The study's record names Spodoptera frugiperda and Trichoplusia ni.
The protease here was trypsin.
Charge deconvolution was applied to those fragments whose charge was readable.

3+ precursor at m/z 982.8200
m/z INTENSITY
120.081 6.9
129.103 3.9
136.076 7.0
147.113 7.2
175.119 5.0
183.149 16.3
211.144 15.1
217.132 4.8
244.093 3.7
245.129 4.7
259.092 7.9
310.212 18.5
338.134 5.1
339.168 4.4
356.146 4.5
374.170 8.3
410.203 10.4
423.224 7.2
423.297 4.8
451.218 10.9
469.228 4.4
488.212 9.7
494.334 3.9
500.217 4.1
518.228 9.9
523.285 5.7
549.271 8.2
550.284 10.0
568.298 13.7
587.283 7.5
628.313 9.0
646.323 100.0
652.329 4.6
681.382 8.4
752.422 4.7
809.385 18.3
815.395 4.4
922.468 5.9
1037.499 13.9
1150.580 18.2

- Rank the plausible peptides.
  {"EEPIVIASQQDPFENVLDLYPPSSMK": "99%"}

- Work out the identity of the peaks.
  {"147.113": "y(1)", "549.271": "y(5)", "646.323": "y(6)", "809.385": "y(7)", "922.468": "y(8)", "1037.499": "y(9)", "1150.580": "y(10)", "259.092": "b(2)", "356.146": "b(3)", "469.228": "b(4)", "568.298": "b(5)", "681.382": "b(6)", "752.422": "b(7)", "129.103": "y(1)-H2O", "628.313": "y(6)-H2O", "338.134": "b(3)-H2O", "451.218": "b(4)-H2O", "550.284": "b(5)-H2O", "183.149": "int PI-CO", "211.144": "int PI", "217.132": "int PF-CO", "244.093": "int QD", "245.129": "int PF", "310.212": "int PIV", "374.170": "int PFE", "423.297": "int PIVI", "488.212": "int QDPF", "494.334": "int PIVIA", "500.217": "int PPSSM", "587.283": "int PFENV", "120.081": "Imm-F", "136.076": "Imm-Y"}

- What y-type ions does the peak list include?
  y1, y5, y6, y7, y8, y9 and y10.

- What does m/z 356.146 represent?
  The peak at m/z 356.146 is the ion b(3), which here means the first 3 residues (EEP), charge 1+.